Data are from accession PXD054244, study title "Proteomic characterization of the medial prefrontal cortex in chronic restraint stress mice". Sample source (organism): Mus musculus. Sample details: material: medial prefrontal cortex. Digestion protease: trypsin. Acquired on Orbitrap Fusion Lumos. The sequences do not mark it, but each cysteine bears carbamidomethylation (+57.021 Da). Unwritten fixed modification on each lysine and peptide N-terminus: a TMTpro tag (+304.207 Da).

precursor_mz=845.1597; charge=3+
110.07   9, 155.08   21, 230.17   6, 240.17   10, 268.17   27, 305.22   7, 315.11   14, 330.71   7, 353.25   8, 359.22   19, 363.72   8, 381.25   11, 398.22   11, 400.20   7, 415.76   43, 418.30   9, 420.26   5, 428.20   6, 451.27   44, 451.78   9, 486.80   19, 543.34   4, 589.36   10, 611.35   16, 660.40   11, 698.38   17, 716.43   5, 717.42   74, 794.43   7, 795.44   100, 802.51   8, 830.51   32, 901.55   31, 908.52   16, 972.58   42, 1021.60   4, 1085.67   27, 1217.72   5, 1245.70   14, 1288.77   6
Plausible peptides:
- LGNAGIAALCPGLLLPSCK [very high]
Share of listed intensity explained: 70%
Bond coverage: 14 of 18
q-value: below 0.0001
Protein match: Ribonuclease inhibitor (Rnh1, Q91VI7)
Location: 234-252
Observed mass: 2532.457 Da
Order not fixed by the main ion series: G2-N3, P11-L13, C18-K19
Marked peaks: {"int PG": 155.08, "int PGL": 268.17, "whole tag": 305.22, "int CPG": 315.11, "int PGLL": 381.25, "y_4++": 398.22, "b_1": 418.30, "int LCPG": 428.20, "b_3": 589.36, "y_2": 611.35, "b_4": 660.40, "y_3": 698.38, "b_5": 717.42, "y_4": 795.44, "a_6": 802.51, "b_6": 830.51, "b_7": 901.55, "y_5": 908.52, "b_8": 972.58, "y_6": 1021.60, "b_9": 1085.67, "b_10": 1245.70, "y_9": 1288.77}